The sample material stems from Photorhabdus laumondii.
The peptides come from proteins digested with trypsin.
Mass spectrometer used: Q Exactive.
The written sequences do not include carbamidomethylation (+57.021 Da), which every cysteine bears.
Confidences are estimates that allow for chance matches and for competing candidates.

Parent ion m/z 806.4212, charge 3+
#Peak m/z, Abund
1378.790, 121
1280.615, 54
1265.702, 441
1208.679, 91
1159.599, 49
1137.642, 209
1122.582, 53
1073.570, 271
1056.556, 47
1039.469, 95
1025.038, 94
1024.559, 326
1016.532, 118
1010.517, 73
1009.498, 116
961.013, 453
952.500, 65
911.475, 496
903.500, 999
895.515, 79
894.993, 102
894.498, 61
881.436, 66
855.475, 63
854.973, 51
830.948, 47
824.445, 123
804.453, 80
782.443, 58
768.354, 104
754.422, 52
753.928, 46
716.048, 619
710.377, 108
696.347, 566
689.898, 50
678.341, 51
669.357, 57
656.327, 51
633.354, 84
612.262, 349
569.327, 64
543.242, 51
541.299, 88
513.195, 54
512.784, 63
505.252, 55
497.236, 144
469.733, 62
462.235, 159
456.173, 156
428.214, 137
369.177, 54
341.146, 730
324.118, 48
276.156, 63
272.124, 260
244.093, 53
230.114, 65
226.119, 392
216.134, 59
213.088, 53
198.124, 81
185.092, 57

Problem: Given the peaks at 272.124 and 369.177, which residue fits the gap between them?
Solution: The residue matching the gap of 97.053 is proline (P), residue mass 97.053.

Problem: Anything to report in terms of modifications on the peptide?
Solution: No modification to report.

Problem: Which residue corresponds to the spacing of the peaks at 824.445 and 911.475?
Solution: The step is 87.030; serine (S) has residue mass 87.032 and matches it.

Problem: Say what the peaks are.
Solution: 276.156 is y2 | 462.235 is y3 | 696.347 is y5 | 824.445 is y6 | 911.475 is y7 | 1024.559 is y8 | 512.784 is y8^2+ | 1137.642 is y9 | 569.327 is y9^2+ | 1208.679 is y10 | 1265.702 is y11 | 633.354 is y11^2+ | 1378.790 is y12 | 689.898 is y12^2+ | 753.928 is y13^2+ | 804.453 is y14^2+ | 854.973 is y15^2+ | 903.500 is y16^2+ | 961.013 is y17^2+ | 1025.038 is y18^2+ | 1073.570 is y19^2+ | 716.048 is y19^3+ | 1159.599 is y21^2+ | 272.124 is b3 | 369.177 is b4 | 497.236 is b5 | 612.262 is b6 | 1039.469 is b10 | 1280.615 is b13 | 678.341 is y5-H2O | 894.498 is y16-H2O^2+ | 894.993 is y16-NH3^2+ | 952.500 is y17-NH3^2+ | 1016.532 is y18-NH3^2+ | 185.092 is int DP-CO | 198.124 is int PQ-CO | 213.088 is int DP | 216.134 is int SK | 226.119 is int PQ | 230.114 is int TQ | 244.093 is int QD | 341.146 is int DPQ | 428.214 is int PTTQ | 456.173 is int DPQD | 541.299 is int PTTQI | 754.422 is y13^2+ 13C | 855.475 is y15^2+ 13C

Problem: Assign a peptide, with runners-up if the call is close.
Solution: VGDPQDPTTQIGALISKPHWEK [very high]